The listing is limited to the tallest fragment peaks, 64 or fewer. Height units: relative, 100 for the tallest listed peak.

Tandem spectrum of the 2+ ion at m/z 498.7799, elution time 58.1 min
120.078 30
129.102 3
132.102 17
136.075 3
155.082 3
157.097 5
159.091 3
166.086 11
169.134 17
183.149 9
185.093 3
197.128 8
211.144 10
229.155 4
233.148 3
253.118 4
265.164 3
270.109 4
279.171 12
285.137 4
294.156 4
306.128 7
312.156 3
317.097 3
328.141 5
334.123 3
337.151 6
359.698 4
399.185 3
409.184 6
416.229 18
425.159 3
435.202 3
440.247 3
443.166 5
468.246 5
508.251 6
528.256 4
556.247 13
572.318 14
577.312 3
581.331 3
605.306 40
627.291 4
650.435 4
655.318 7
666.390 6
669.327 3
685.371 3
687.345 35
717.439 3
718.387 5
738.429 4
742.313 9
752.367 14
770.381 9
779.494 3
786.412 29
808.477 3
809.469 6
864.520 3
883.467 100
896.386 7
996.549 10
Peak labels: y1 +L at 132.102, y2 +F at 279.171, y3 +H at 416.229, y5 +GV at 572.318, y6 +D at 687.345, y7 +V at 786.412, y8 +P at 883.467, b2 +LP at 211.144, b6 at 581.331, b7 +H at 718.387, b7++ at 359.698, a2 at 183.149, precursor at 996.549, GV-CO internal at 129.102, GV internal at 157.097, PV-CO internal at 169.134, PV internal at 197.128, HF internal at 285.137, GVH internal at 294.156, PVD internal at 312.156, DGVH internal at 409.184, PVDGV internal at 468.246, PVDGVH internal at 605.306
Peptide candidates: {"LPVDGVHFL": "99%"}
Theoretical neutral mass: 995.5440 Da
Error: +1.2 ppm
Share of listed intensity explained: 62%
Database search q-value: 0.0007
Protein's organism: Homo sapiens
Measured neutral mass: 995.545 Da
Order not shown by the fragments: G5-V6

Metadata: Organism(s): Homo sapiens. Conditions of this sample: strain: C1R.B*07:02; material: B-lymphoblastoid cells; genotype: transfected with HLA-B*07:02; treatment: uninfected; extract: HLA class I peptides immunopurified with W6/32 antibody; fraction: pool 7. No protease was added before measurement. Analysis was carried out on Q Exactive.